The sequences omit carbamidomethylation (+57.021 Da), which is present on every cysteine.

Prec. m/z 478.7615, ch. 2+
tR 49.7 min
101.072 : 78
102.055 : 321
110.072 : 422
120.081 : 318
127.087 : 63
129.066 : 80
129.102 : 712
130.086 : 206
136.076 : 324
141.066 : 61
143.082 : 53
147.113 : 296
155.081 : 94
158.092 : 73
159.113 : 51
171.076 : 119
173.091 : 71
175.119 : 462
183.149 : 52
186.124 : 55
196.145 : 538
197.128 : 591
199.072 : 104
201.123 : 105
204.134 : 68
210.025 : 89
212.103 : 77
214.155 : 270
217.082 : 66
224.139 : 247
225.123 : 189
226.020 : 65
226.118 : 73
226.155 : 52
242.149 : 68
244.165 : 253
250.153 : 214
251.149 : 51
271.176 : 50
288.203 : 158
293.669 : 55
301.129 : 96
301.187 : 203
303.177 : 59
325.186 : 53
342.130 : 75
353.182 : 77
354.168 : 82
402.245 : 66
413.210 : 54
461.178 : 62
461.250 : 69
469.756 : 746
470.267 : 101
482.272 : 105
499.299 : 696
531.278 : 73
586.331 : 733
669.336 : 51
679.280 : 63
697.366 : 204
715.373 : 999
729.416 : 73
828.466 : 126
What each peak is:
101.07	a1
102.06	imm. E
158.09	y1-NH3
175.12	y1
199.07	internal ES-H2O
212.10	internal PN
214.16	a2
217.08	internal ES
224.14	b2-H2O
225.12	b2-NH3
242.15	b2
250.15	y4²⁺
271.18	y2-NH3
288.20	y2
293.67	y5²⁺
325.19	internal PNL
353.18	b3-H2O
354.17	b3-NH3
402.25	y3
469.76	p-H2O²⁺
482.27	y4-NH3
499.30	y4
586.33	y5
697.37	y6-H2O
715.37	y6
Top candidate: QLESPNLR
Estimated confidence: secure
PTMs: none
Molecular formula: C40H69N13O14
Calculated monoisotopic mass: 955.5087 Da
Error: -0.3 ppm
Explained intensity: 51%
Bond coverage: 6 of 7
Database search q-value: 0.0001
Observed mass: 955.508 Da
Residues whose order the peaks leave open: Q1-L2

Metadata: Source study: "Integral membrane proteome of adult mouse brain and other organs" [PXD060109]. Material from Mus musculus was analysed. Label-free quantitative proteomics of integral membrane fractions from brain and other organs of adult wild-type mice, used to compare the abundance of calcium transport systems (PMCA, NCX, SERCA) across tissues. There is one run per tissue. Experimental condition: genotype: wild type; material: kidney; extract: integral membrane fraction (carbonate-extracted); time: adult. enzyme=trypsin.